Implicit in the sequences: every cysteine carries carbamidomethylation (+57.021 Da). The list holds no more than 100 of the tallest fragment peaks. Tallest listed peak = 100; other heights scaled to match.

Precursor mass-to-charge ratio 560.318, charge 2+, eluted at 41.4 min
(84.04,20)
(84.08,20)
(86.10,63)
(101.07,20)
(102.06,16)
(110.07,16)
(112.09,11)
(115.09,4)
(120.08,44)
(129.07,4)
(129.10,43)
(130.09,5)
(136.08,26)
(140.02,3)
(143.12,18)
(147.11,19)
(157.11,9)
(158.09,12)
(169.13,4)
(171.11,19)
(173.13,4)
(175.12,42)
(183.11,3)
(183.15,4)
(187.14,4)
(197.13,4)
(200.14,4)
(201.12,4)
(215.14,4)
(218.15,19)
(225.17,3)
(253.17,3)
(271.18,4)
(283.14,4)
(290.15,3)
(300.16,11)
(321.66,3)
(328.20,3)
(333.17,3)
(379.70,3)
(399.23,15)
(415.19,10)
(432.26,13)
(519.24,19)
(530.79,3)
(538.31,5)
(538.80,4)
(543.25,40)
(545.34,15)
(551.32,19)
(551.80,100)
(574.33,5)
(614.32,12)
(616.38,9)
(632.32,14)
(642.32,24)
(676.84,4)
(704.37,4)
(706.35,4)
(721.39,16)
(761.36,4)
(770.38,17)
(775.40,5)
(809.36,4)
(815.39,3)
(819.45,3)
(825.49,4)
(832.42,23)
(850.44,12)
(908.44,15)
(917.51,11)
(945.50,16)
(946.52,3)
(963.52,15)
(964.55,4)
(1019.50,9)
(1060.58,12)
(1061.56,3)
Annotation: precursor-NH3++ (551.80), Imm-L/I (86.10), Imm-F (120.08), y1 (175.12), b8 (832.42), Imm-E-H2O (84.04), precursor-H2O++ (551.32), b9 (945.50), y7 (721.39), Imm-E (102.06), b3 (399.23), y9 (963.52), y1-NH3 (158.09), y8 (850.44), Imm-R-NH3 (112.09), a9 (917.51), y1-H2O (157.11), b7 (775.40), y6 (574.33), b6 (704.37), y2-NH3 (271.18), y3-NH3 (328.20), b8-NH3 (815.39), b2-NH3 (253.17)
Peptide candidates:
  RLEFGTAGLR	99%
Modifications: none; Calculated monoisotopic mass: 1118.6196 Da; Intensity explained: 47%; Bond coverage: 8 of 9; Source protein: Phosphoglucomutase-2 (100117450, A0A7M7LLI5); Position in protein: 52-61; Species: Nasonia vitripennis; Neutral mass: 1118.621 Da; Residues the ladder does not order: G5-T6

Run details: The origin of the sample is Nasonia vitripennis. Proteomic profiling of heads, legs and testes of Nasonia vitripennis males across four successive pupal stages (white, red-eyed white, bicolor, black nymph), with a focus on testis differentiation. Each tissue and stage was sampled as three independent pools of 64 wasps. Cleavage enzyme: trypsin. Tandem mass spectra were obtained on Q Exactive HF.